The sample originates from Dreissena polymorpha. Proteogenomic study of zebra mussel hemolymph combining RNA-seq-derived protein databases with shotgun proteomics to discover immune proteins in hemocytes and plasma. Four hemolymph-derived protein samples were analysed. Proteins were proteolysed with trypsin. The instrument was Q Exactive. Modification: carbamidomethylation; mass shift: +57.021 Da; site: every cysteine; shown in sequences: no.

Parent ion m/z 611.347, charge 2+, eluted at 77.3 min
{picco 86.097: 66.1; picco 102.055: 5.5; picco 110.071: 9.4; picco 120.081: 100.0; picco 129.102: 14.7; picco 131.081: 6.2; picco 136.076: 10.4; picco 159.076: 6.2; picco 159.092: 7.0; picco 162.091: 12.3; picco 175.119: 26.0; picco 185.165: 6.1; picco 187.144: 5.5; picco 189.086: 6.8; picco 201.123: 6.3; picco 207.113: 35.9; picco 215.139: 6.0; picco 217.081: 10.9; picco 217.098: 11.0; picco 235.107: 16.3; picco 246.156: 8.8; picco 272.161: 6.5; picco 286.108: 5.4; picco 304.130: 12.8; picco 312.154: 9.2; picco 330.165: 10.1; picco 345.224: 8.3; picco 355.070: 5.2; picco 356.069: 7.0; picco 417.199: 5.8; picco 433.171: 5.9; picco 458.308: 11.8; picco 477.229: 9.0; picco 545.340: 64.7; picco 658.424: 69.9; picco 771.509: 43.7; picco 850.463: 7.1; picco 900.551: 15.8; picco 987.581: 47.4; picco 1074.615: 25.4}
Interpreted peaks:
175.119 → y1
246.156 → y2
345.224 → y3
458.308 → y4
545.340 → y5
658.424 → y6
771.509 → y7
900.551 → y8
987.581 → y9
1074.615 → y10
235.107 → b2
217.098 → b2-H2O
304.130 → b3-H2O
433.171 → b4-H2O
207.113 → a2
189.086 → int SE-CO
201.123 → int LS
217.081 → int SE
312.154 → int SEL-H2O
330.165 → int SEL
417.199 → int SSEL
86.097 → imm. L/I
102.055 → imm. E
120.081 → imm. F
Interpretation: FSSELLSLVAR, probability 0.99
Mods: none; Chemical formula: C55H92N14O17; Calculated mass: 1220.6765 Da; Bond coverage: 10 of 10; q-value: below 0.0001; Order not fixed by the main ion series: none